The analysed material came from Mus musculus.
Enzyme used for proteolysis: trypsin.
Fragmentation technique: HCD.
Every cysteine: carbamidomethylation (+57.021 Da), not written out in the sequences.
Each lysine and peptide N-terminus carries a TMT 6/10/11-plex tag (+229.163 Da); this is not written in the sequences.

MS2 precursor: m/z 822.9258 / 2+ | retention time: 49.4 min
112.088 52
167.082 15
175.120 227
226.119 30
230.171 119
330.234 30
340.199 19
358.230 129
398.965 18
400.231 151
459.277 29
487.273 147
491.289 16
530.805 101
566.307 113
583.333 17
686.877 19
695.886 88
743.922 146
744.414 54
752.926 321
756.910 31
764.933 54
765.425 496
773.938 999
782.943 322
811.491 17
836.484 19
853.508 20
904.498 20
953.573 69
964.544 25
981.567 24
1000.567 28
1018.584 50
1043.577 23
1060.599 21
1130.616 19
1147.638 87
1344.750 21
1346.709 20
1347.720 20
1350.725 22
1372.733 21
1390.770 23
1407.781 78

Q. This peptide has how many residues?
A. Number of residues: 11.

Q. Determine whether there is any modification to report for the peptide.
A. Yes. To report: phosphorylation on S8.

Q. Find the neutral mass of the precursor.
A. The value is 1643.837 Da, the product of (m/z − 1.00728) and 2.

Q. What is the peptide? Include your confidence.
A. QEPLRQPS[Phospho]PQR
Certainty: almost certain

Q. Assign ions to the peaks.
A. 175.120 (y1), 400.231 (y3), 358.230 (b1), 487.273 (b2), 853.508 (b5), 981.567 (b6), 491.289 (b6++), 836.484 (b5-NH3), 964.544 (b6-NH3), 530.805 (b7-H2O++), 1147.638 (b8-H3PO4), 686.877 (b10-H3PO4++), 330.234 (a1), 459.277 (a2), 953.573 (a6), 773.938 (precursor-H3PO4++), 226.119 (internal QP), 112.088 (imm. R-NH3), 230.171 (cleaved tag)

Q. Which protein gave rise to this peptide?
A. Neuroligin-3 (Nlgn3, Q8BYM5), residues 715 to 725; the same sequence is also encoded elsewhere (other genes: 1).

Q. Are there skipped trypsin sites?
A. n = 1; after R5.

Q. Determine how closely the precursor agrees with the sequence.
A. That is an error of +1.4 ppm, since the calculated m/z is 822.9247.